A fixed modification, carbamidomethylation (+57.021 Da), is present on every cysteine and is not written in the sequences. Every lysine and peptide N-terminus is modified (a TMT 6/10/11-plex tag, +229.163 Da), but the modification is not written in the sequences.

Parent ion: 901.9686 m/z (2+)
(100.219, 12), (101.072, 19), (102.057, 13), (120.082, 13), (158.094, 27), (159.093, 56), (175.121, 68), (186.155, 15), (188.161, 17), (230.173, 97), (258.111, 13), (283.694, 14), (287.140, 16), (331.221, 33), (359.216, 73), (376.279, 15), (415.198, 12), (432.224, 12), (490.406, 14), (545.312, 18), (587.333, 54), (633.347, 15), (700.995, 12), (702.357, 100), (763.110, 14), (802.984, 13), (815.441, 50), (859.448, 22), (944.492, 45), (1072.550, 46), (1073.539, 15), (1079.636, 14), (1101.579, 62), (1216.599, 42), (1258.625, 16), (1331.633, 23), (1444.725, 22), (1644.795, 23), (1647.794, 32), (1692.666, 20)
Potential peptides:
* ELDDLEQWIQER (very strong)
PTMs: only the fixed ones; Chemical formula: C76[13C]4H124N19[15N]O27; Theoretical neutral mass: 1801.9049 Da; Precursor error: +9.8 ppm; Bonds covered: 10 of 11; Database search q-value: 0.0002; Residues whose order the peaks leave open: Q10-E11
Interpreted peaks: 101.072 is imm(Q), 102.057 is imm(E), 158.094 is y1-NH3, 159.093 is imm(W), 175.121 is y1, 230.173 is cleaved tag, 258.111 is internal-EQ, 287.140 is y2-NH3, 331.221 is a1, 359.216 is b1, 415.198 is y3-NH3, 432.224 is y3, 545.312 is y4, 587.333 is b3, 702.357 is b4, 815.441 is b5, 859.448 is y6, 944.492 is b6, 1072.550 is b7, 1101.579 is y8, 1216.599 is y9, 1258.625 is b8, 1331.633 is y10, 1444.725 is y11

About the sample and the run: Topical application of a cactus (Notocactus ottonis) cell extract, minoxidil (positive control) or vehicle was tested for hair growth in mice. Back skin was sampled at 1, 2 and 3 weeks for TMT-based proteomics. The sample: organism: Mus musculus; material: skin; treatment: vehicle (propylene glycol, ethanol, water); time: 1 week; fraction: 4. Digest: trypsin. The measurements used Q Exactive as the mass spectrometer and HCD for fragmentation.